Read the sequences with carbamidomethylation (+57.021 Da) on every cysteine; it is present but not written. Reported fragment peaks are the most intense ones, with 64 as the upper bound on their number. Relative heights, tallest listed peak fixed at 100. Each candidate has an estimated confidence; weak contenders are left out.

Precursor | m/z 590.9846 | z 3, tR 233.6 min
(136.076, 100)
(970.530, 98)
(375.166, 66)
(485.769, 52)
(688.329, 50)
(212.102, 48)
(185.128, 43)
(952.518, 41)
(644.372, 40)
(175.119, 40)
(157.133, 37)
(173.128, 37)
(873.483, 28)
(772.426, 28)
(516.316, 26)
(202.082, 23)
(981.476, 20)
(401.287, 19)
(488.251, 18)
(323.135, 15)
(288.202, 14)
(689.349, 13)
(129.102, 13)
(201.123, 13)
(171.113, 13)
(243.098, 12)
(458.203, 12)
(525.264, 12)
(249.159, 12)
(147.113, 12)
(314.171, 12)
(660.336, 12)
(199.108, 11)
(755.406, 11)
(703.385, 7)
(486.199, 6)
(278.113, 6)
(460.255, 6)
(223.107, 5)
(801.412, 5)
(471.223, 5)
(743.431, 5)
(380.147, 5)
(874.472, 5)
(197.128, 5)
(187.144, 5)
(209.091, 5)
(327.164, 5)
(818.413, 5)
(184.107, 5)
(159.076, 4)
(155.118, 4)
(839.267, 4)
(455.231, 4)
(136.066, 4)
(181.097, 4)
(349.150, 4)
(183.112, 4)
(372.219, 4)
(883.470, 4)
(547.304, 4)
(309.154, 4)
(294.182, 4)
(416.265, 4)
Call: LAEPNYLPTQQDILR
Conf.: near certain
Modified residues: none; Formula: C79H127N21O25; Mass error: +0.4 ppm; Share of listed intensity explained: 74%; Protein match: Guanine nucleotide-binding protein subunit alpha (TRIADDRAFT_64258, B3S7R3); Position in protein: 161-175; Precursor neutral mass: 1769.932 Da; Order taken from the database: L1-A2, P4-N5
Labelled peaks:
136.076 imm(Y)
157.133 a2
171.113 internal-PT-CO
175.119 y1
181.097 internal-PT-H2O
184.107 internal-PN-CO
185.128 b2
199.108 internal-PT
212.102 internal-PN
278.113 internal-NY
288.202 y2
309.154 internal-PTQ-H2O
314.171 b3
327.164 internal-PTQ
375.166 internal-PNY
401.287 y3
485.769 y8++
488.251 internal-PNYL
516.316 y4
525.264 b5
644.372 y5
660.336 a6
688.329 b6
755.406 y6-NH3
772.426 y6
801.412 b7
873.483 y7
952.518 y8-H2O
970.530 y8

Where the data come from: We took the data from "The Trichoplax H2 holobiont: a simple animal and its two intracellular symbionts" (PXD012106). Species: Trichoplax sp. H2. Conditions of this sample: material: whole animals. For digestion, trypsin was used. Which instrument and fragmentation? Q Exactive and HCD.